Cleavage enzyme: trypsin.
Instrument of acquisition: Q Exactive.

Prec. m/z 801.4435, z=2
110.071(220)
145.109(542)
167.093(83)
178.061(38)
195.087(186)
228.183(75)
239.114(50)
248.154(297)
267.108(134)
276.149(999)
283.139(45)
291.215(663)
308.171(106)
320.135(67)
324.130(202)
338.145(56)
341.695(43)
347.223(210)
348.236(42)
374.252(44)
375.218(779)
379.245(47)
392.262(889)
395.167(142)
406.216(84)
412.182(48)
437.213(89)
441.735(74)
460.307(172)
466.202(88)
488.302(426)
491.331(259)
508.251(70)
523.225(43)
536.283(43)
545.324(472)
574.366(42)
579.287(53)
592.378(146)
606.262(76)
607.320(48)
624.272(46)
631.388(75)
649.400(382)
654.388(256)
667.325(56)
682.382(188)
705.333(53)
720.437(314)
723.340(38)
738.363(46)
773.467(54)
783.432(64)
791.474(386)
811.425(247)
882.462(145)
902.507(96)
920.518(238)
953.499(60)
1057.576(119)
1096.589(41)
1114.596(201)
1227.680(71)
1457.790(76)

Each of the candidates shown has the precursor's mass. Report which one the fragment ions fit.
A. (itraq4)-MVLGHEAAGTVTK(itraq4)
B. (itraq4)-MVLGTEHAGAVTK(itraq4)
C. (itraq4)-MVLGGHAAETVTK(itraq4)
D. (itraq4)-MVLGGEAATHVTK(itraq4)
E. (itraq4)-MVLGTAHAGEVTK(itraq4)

It is A, (itraq4)-MVLGHEAAGTVTK(itraq4).

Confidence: 90%
Peaks accounted for: [(276.149, "b(1)"), (392.262, "y(2)"), (375.218, "b(2)"), (291.215, "y(1)"), (145.109, "intact tag"), (545.324, "b(4)"), (488.302, "b(3)"), (791.474, "y(7)"), (649.400, "y(5)"), (720.437, "y(6)"), (248.154, "a(1)"), (491.331, "y(3)"), (654.388, "a(5)"), (811.425, "b(6)"), (920.518, "y(8)"), (110.071, "immonium H"), (347.223, "a(2)"), (324.130, "int GHE"), (1114.596, "y(10)"), (682.382, "b(5)"), (195.087, "int GH"), (460.307, "a(3)"), (592.378, "y(4)"), (882.462, "b(7)"), (395.167, "int GHEA"), (267.108, "int HE"), (1057.576, "y(9)"), (308.171, "int LGH"), (902.507, "y(8)-H2O"), (437.213, "int LGHE"), (406.216, "b(6) 2+"), (167.093, "int GH-CO"), (631.388, "y(5)-H2O"), (441.735, "b(7) 2+"), (1227.680, "y(11)"), (320.135, "int HEA-H2O"), (783.432, "a(6)"), (953.499, "b(8)"), (338.145, "int HEA"), (773.467, "y(7)-H2O"), (239.114, "int HE-CO"), (374.252, "y(2)-H2O"), (574.366, "y(4)-H2O"), (1096.589, "y(10)-H2O")]